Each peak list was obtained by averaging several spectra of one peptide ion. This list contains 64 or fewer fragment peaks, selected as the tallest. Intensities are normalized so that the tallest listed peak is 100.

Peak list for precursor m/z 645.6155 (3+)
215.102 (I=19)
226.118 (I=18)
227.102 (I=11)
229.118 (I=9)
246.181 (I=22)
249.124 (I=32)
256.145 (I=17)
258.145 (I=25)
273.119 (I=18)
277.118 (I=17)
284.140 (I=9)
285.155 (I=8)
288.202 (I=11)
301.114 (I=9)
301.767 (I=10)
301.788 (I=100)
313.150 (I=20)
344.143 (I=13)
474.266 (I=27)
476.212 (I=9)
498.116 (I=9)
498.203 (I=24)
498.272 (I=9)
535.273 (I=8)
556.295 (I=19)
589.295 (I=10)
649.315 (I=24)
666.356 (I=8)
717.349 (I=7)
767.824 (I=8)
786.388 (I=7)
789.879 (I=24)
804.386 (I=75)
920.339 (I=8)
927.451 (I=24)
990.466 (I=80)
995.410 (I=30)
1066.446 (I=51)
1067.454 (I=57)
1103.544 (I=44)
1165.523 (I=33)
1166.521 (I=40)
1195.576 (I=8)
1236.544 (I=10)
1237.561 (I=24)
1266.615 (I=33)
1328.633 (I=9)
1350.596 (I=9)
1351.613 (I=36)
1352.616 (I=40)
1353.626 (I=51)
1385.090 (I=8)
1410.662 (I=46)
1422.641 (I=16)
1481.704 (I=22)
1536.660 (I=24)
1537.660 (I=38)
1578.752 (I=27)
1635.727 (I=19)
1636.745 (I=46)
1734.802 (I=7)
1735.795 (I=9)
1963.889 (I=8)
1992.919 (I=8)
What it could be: {"EFPAGS[Phospho]YLWSQDGEIR": 0.70, "EFPAGSY[Phospho]LWSQDGEIR": 0.25}
Source protein: Asparagine synthetase B [glutamine-hydrolyzing] (asnB, P22106) | Position in protein: 174-189
Peak annotations for the leading candidate: int PAG = 226.118; a2+ = 249.124; b2+ = 277.118; y2+ = 288.202; int QDG = 301.114; y4+ = 474.266; y5+ = 589.295; y6+ = 717.349; y7+ = 804.386; y8+ = 990.466; y9+ = 1103.544; y10+ = 1266.615

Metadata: The sample originates from Escherichia coli. The fragments were produced by HCD.